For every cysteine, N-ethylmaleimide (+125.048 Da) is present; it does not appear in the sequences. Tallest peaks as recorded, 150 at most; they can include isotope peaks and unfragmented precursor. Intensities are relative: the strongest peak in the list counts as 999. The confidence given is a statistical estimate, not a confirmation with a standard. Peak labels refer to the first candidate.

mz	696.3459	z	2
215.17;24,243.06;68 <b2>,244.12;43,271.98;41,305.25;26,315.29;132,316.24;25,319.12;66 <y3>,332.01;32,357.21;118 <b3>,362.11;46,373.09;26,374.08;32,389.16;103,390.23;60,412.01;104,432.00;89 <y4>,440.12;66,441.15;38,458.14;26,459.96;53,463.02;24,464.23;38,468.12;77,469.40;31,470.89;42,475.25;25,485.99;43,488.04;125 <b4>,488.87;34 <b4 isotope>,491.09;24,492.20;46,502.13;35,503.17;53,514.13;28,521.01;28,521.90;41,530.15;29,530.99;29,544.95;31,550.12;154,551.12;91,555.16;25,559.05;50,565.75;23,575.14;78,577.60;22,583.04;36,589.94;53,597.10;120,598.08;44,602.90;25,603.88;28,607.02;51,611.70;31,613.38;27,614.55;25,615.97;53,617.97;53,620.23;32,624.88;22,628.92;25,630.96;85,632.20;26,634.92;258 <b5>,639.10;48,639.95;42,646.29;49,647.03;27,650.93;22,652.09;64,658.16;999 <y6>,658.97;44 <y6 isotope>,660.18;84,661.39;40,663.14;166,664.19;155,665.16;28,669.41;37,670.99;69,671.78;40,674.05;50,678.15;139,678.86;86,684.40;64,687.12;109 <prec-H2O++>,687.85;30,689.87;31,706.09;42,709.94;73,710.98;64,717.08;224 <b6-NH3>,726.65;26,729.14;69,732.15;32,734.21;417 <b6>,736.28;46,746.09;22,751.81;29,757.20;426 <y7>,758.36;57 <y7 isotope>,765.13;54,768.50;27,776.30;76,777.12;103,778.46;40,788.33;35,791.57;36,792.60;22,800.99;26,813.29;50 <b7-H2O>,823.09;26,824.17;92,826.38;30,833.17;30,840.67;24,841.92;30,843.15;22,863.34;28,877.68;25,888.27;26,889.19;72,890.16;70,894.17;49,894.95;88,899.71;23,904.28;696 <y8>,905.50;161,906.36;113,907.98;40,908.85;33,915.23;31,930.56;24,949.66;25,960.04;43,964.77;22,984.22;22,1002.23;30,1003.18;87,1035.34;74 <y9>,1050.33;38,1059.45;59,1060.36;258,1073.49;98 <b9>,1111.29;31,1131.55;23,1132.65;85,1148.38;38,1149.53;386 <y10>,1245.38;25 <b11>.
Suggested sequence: LENMFVPEIGDK - 0.99
Modifications: none; Molecular formula: C62H98N14O20S; Share of listed intensity explained: 40%; From protein: Odorant-binding protein 2a (Obp2a, Q8K1H9); Observed mass: 1390.677 Da

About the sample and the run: Protein digestion was performed with trypsin. Fragmentation: CID; instrument: Orbitrap Fusion Lumos. Low-resolution MS/MS; allow 0.5 m/z on fragment masses.